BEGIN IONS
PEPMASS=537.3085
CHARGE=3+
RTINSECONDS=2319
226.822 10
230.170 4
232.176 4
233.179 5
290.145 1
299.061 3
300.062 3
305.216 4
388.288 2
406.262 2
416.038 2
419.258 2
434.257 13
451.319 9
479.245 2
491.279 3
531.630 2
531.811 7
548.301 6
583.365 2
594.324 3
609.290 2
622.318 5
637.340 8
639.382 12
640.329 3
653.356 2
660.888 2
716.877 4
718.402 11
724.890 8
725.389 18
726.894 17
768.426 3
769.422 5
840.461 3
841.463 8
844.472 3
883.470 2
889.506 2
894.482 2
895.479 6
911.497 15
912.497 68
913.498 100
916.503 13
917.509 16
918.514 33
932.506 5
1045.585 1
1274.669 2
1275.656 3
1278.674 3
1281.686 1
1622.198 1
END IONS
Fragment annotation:
290.145	y2 +DR
637.340	y5 +PLH
531.811	y9²⁺
419.258	b1 +(+304.21)-N
548.301	b2 +E
718.402	b4 +IG
660.888	b9²⁺
932.506	y8-NH3
1045.585	y9-NH3
531.630	p-NH3³⁺
305.216	whole tag
Putative IDs:
1. (+304.21)-NEIGVRPLHDR (prob. 90%)
Modified residues: a TMTpro tag on the N-terminus | Elemental formula: C63[13C]7H117N21[15N]2O20 | Calculated monoisotopic mass: 1608.9021 Da | Matched intensity: 11% | Protein match: Co-chaperonin GroES (groES, Q6MRI2) | Location: 4-14 | Measured neutral mass: 1608.904 Da | Order taken from the database: I3-G4, V5-R6, P7-H9, D10-R11

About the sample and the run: The sample analysed here came from Bdellovibrio bacteriovorus HD100. Experimental condition: strain: HD100 and K-12 MG1655; material: cell pellet; genotype: wild type; medium: Ca/HEPES buffer. Protease: trypsin. The instrument used was Orbitrap Fusion Lumos.